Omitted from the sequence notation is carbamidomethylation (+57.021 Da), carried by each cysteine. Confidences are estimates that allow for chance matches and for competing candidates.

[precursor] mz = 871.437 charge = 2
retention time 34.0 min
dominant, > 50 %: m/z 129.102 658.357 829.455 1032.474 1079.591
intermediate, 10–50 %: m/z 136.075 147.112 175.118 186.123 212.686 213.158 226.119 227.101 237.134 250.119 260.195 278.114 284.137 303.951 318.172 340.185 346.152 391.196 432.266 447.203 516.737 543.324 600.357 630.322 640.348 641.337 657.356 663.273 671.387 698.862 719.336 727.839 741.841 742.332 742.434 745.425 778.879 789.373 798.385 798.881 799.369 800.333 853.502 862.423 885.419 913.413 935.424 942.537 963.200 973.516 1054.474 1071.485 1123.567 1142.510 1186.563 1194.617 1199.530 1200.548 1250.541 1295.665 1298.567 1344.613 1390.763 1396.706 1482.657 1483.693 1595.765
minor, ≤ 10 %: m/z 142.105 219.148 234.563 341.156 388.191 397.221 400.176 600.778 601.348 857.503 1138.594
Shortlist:
1. GKCTTDHISAAGPWLK [99%]
PTMs: only the fixed ones; Bond coverage: 13 of 15; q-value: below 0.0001; Protein: Aconitate hydratase, mitochondrial (Aco2, Q99KI0); Protein positions: 590-605; Organism: Mus musculus; Precursor neutral mass: 1740.859 Da
Fragment matches: 129.102 = y1-H2O, 147.112 = y1, 186.123 = b2, 226.119 = internal-AGP, 260.195 = y2, 284.137 = internal-PW, 346.152 = b3, 397.221 = internal-PWL, 447.203 = b4, 543.324 = y4, 600.357 = y5, 663.273 = b6, 671.387 = y6, 698.862 = y13(2+), 741.841 = b14(2+), 742.434 = y7, 778.879 = y14(2+), 789.373 = b15-H2O(2+), 798.385 = b15(2+), 798.881 = b15(2+) isotope, 800.333 = b7, 829.455 = y8, 862.423 = p-H2O(2+), 885.419 = a8, 913.413 = b8, 942.537 = y9, 1054.474 = b10-NH3, 1071.485 = b10, 1079.591 = y10, 1142.510 = b11, 1194.617 = y11, 1199.530 = b12, 1295.665 = y12, 1396.706 = y13, 1482.657 = b14, 1595.765 = b15

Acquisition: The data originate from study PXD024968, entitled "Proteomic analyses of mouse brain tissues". The sample was obtained from Mus musculus. enzyme=trypsin. Mass spectrometer: Q Exactive HF. Fragmentation method: HCD.